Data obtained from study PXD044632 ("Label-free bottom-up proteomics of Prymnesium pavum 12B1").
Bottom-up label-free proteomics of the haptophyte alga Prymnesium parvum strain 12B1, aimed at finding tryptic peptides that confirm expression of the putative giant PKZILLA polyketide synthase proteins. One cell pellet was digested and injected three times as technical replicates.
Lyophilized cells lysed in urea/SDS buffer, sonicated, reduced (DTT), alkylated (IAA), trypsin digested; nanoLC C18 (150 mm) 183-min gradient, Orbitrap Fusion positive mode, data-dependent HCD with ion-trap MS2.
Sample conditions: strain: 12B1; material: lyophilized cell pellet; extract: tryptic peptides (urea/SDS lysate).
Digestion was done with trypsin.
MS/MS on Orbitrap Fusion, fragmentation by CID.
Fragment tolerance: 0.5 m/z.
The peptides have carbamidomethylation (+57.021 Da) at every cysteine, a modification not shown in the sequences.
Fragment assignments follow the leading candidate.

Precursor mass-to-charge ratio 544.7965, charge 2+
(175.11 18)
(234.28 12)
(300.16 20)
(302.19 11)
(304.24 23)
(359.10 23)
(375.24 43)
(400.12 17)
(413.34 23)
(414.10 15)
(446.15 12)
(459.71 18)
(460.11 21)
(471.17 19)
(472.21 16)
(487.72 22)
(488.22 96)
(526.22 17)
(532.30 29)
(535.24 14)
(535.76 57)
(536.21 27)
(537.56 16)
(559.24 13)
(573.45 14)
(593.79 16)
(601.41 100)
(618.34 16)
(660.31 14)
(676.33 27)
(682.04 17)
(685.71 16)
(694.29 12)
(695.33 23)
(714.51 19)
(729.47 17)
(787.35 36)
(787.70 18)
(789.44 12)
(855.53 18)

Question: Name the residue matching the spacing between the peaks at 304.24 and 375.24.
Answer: The interval measures 71.00 and matches alanine (A), residue mass 71.04.

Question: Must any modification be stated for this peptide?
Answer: Nope.

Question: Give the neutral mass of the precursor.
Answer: It is 1087.578 Da, since (m/z − 1.00728) × 2 gives that value.

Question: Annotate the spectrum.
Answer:
175.11  y1
302.19  b3
304.24  y2
375.24  y3
488.22  y4 or b4
535.76  p-H2O²⁺
601.41  y5
714.51  b6
787.35  y6

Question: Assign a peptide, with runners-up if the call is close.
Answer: {"LGMWLLAER": "99%"}